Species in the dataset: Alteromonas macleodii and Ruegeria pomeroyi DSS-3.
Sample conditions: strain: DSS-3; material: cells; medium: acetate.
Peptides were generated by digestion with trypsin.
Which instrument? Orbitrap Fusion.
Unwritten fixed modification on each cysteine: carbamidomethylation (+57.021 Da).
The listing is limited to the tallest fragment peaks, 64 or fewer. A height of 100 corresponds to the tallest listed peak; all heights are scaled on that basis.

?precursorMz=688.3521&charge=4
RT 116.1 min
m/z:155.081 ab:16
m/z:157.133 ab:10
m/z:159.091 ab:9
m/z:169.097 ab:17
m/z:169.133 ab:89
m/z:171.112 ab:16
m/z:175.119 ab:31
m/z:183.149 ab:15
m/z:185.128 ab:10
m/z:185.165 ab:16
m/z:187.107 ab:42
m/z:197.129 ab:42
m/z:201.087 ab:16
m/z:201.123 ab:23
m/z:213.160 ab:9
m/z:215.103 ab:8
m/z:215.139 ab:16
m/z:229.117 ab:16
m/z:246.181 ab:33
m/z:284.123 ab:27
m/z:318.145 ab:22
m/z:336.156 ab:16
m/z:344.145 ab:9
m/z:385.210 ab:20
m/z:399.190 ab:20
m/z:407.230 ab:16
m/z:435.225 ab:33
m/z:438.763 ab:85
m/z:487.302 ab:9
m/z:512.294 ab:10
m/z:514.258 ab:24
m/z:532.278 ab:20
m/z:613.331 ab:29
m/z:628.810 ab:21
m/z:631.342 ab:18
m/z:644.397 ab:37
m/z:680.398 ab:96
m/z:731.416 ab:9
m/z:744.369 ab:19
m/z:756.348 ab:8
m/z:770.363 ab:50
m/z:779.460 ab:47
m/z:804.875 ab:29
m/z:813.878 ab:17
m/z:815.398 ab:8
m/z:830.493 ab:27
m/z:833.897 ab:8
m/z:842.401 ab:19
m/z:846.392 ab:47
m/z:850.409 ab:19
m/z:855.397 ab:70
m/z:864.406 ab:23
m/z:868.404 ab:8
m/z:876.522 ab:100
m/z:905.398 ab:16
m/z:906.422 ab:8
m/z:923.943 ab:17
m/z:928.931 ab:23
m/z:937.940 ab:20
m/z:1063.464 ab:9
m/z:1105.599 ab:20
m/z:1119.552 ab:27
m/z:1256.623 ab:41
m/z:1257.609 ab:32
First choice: KGVNVDMVFEHPGESTFPVSTFVVK (fairly confident)
Modifications: none
Calculated monoisotopic mass: 2749.3785 Da
Mass error: +0.3 ppm
Backbone bonds with an ion: 11 of 24
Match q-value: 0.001
Source protein: Crotonyl-CoA reductase (ccrA, Q5LXF6)
Protein's organism: Ruegeria pomeroyi
Cleavage: one end was not made by the enzyme
Labelled peaks: {"internal PG": 155.08, "b2-NH3": 169.10, "internal PV-CO": 169.13, "internal VS": 187.11, "internal PV": 197.13, "internal VD": 215.10, "y2": 246.18, "internal PGE": 284.12, "internal STF-H2O": 318.15, "internal STF": 336.16, "internal PVST": 385.21, "internal VSTF": 435.23, "y8(2+)": 438.76, "y9(2+)": 512.29, "internal PVSTF": 532.28, "b6": 613.33, "b11(2+)": 628.81, "internal PVSTFV": 631.34, "y6": 680.40, "b7": 744.37, "b14(2+)": 770.36, "y7": 779.46, "b15-H2O(2+)": 804.88, "b15(2+)": 813.88, "b16-H2O(2+)": 855.40, "b16(2+)": 864.41, "y8": 876.52, "b17-H2O(2+)": 928.93, "b17(2+)": 937.94, "b10": 1119.55, "b11": 1256.62}